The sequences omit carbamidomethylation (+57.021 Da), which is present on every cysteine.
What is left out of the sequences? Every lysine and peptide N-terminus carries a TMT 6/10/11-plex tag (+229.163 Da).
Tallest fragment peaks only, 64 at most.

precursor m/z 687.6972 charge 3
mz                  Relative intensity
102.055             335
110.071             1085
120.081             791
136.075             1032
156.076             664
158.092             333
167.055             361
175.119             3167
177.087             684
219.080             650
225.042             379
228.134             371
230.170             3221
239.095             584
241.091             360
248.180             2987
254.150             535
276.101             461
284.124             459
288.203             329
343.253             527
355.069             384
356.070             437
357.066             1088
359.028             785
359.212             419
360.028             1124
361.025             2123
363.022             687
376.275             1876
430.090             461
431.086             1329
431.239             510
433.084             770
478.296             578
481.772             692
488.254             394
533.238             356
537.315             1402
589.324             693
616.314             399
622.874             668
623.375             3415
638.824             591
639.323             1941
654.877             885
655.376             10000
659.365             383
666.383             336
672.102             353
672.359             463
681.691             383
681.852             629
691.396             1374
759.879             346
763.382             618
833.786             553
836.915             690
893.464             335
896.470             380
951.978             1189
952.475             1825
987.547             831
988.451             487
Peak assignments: 175.119 -> y1 +R, 988.451 -> y7, 359.212 -> b1 +E, 488.254 -> b2 +E, 537.315 -> b5++ +LKD, 681.852 -> b7++ +CE, 763.382 -> b8++ +Y, 836.915 -> b9++ +F, 893.464 -> b10++ +L, 158.092 -> y1-NH3, 681.691 -> precursor-H2O+++, 102.055 -> Imm-E, 120.081 -> Imm-F, 136.075 -> Imm-Y, 230.170 -> tag ion
Likeliest peptide: EELKDCEYFLTR (confidence 0.99)
Formula: C86[13C]8H147N19[15N]2O28S | Monoisotopic mass: 2060.0654 Da | Precursor mass error: +2.1 ppm | Explained intensity: 22% | Bond coverage: 8 of 11 | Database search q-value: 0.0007 | Neutral mass: 2060.070 Da | Stretches of unproven order: L3-D5, C6-E7

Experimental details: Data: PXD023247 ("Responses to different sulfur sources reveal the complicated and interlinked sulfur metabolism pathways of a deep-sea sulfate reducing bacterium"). Derived from Oceanidesulfovibrio marinus. Sample details: run type: fraction series; strain: CS1; material: cells. Cleaved with trypsin. How were the spectra acquired? On Q Exactive Plus, using HCD.